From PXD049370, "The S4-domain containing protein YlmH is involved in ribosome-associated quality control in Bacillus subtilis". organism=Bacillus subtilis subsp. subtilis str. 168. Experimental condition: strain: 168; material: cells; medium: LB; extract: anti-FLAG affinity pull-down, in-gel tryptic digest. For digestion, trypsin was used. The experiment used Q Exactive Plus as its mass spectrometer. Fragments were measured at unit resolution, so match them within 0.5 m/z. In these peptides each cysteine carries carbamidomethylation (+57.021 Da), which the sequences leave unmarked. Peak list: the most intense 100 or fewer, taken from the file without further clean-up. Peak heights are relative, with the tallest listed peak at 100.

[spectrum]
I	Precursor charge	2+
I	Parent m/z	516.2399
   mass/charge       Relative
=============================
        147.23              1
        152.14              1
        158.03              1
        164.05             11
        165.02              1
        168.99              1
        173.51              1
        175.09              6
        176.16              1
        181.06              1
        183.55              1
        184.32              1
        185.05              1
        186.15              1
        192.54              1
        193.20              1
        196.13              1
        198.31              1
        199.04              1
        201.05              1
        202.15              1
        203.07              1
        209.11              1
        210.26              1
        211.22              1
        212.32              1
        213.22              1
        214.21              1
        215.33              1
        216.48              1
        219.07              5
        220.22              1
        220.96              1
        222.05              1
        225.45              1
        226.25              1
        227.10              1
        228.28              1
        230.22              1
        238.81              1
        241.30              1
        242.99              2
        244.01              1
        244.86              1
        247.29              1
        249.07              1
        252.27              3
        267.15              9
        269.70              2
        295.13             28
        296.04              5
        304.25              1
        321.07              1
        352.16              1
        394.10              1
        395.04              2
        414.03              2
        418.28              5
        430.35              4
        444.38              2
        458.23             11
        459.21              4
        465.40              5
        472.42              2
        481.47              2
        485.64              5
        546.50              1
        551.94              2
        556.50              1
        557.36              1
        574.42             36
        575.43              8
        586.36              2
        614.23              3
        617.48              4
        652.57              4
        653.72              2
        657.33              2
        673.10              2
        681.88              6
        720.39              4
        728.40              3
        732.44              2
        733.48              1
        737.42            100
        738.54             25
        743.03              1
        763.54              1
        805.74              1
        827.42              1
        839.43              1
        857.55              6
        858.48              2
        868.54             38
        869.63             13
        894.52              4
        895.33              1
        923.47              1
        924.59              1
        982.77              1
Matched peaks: 175.09 is y1 | 418.28 is y3 | 574.42 is y5 | 737.42 is y6 | 868.54 is y7 | 164.05 is b1 | 295.13 is b2 | 458.23 is b3 | 614.23 is b5 | 728.40 is b6 | 857.55 is b7 | 720.39 is y6-NH3 | 267.15 is a2 | 430.35 is a3 | 586.36 is a5 | 459.21 is b3 M+1 | 575.43 is y5 M+1 | 738.54 is y6 M+1 | 858.48 is b7 M+1 | 869.63 is y7 M+1
Match: [Delta:H(2)C(2)]-HMYGVNER
Estimated confidence: fairly confident, 85%
Other contenders: none of these [doubtful, 15%]
Monoisotopic mass: 1030.4654 Da; Error: -0.2 ppm; Explained intensity: 76%; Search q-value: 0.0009; Taxon: Bacillus subtilis; Observed mass: 1030.465 Da; Order not fixed by the main ion series: G4-V5